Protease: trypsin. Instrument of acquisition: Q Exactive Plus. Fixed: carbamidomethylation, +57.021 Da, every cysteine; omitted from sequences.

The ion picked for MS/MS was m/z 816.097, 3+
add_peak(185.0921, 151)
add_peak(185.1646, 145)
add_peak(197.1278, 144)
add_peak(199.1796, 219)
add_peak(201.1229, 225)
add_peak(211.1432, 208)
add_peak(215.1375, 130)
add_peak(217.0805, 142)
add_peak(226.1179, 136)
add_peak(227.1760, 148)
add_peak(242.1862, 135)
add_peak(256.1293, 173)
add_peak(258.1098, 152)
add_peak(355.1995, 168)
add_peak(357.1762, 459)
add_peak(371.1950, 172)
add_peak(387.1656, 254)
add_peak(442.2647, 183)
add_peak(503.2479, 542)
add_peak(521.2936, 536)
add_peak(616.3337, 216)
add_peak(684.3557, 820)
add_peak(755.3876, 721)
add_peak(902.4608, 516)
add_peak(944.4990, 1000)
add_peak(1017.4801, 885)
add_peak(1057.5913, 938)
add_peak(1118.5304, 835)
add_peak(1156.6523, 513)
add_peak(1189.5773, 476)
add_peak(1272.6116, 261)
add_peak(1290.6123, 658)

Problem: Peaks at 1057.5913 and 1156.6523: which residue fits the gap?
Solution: The spacing of 99.0610 matches valine (V), whose residue mass is 99.0684.

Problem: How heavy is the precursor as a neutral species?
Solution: 2445.269 Da. Working: subtract the proton mass 1.00728 from the m/z, then multiply by 3.

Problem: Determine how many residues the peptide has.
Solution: Residues: 22.

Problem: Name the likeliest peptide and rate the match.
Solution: IKAEPLYELVTATDFAYSSTVK (99%)

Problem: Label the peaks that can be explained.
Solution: 201.1229 = internal VT, 211.1432 = internal PL, 217.0805 = internal TD, 242.1862 = b2, 442.2647 = b4, 503.2479 = internal EPLY, 521.2936 = y5, 616.3337 = internal PLYEL, 684.3557 = y6, 755.3876 = y7, 902.4608 = y8, 944.4990 = b8, 1017.4801 = y9, 1057.5913 = b9, 1118.5304 = y10, 1156.6523 = b10, 1189.5773 = y11, 1272.6116 = y12-H2O, 1290.6123 = y12